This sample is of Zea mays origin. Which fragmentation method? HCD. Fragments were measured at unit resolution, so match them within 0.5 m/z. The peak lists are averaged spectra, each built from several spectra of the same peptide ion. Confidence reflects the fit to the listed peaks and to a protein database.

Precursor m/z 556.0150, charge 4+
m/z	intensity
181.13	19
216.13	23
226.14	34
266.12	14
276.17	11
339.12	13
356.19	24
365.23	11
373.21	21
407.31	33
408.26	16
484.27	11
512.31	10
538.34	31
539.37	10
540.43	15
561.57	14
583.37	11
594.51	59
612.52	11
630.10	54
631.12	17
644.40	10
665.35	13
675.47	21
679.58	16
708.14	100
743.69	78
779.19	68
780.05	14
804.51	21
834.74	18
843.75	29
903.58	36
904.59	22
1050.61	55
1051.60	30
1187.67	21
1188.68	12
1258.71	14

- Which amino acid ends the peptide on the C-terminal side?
  Residue: lysine (K).

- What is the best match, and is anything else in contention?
  YENEEAAGVAHFVEHMLFK
Conf.: 99%

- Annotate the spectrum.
  - 407.31: y3
- 538.34: y4
- 675.47: y5
- 804.51: y6
- 903.58: y7
- 1050.61: y8
- 1187.67: y9
- 594.51: y9++
- 1258.71: y10
- 630.10: y10++
- 679.58: y11++
- 708.14: y12++
- 743.69: y13++
- 779.19: y14++
- 843.75: y15++
- 665.35: b5
- 834.74: y15-H2O++
- 276.17: y2-H2O or b2-NH3
- 539.37: y4 isotope
- 904.59: y7 isotope
- 1051.60: y8 isotope
- 1188.68: y9 isotope